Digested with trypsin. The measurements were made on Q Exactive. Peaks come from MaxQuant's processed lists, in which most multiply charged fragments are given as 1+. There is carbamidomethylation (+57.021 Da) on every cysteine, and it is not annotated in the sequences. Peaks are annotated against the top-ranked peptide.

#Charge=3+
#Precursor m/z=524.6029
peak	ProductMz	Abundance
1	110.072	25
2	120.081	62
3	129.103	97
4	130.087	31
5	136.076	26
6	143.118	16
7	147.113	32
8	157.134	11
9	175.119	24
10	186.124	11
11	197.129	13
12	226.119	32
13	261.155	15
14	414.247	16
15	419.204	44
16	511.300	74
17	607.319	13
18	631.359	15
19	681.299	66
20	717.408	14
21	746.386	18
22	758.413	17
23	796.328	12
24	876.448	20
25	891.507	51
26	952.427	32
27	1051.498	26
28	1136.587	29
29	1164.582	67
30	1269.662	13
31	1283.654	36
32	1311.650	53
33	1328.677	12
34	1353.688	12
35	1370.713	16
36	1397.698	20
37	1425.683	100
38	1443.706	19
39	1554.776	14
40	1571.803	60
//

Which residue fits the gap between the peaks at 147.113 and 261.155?
That is a gap of 114.042, so it matches asparagine (N) (residue mass 114.043).

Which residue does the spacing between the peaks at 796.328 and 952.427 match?
Taking the difference yields 156.099, in agreement with arginine (R), residue mass 156.101.

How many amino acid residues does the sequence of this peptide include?
Its length is 12 residues.

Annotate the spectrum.
y1: 147.113
y2: 261.155
y7: 891.507
b3: 419.204
b5: 681.299
b6: 796.328
b7: 952.427
b8: 1051.498
b9: 1164.582
b10: 1311.650
b11: 1425.683
y1-H2O: 129.103
y1-NH3: 130.087
y11-H2O: 1397.698
a9: 1136.587
a10: 1283.654
prec: 1571.803
Imm-F: 120.081

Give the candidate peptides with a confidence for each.
RFDFN(+0.98)DRVLFNK, 0.99